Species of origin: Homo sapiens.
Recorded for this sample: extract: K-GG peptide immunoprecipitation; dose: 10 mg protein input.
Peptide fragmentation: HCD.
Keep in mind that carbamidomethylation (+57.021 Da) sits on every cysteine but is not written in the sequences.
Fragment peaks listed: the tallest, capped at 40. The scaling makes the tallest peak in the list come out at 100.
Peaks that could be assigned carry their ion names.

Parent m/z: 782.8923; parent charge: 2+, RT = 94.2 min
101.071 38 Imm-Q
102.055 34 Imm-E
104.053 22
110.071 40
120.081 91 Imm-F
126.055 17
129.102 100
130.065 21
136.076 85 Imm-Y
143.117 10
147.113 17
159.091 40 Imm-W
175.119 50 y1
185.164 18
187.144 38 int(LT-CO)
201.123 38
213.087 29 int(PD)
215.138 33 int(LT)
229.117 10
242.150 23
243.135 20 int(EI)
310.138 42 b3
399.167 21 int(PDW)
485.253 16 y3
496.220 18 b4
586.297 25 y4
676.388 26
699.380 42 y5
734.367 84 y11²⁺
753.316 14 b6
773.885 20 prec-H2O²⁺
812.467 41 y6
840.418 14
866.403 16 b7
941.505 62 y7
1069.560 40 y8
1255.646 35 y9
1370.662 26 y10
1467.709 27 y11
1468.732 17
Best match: PPDWQEILTYFR
Confidence: very high, 99%
Modified residues: none
Calculated monoisotopic mass: 1563.7722 Da
Error: -1.4 ppm
Explained intensity: 73%
Bonds covered: 10 of 11
From protein: ATP-binding cassette sub-family E member 1 (ABCE1, P61221)
Position in protein: 137-148
Order not fixed by the main ion series: Y10-F11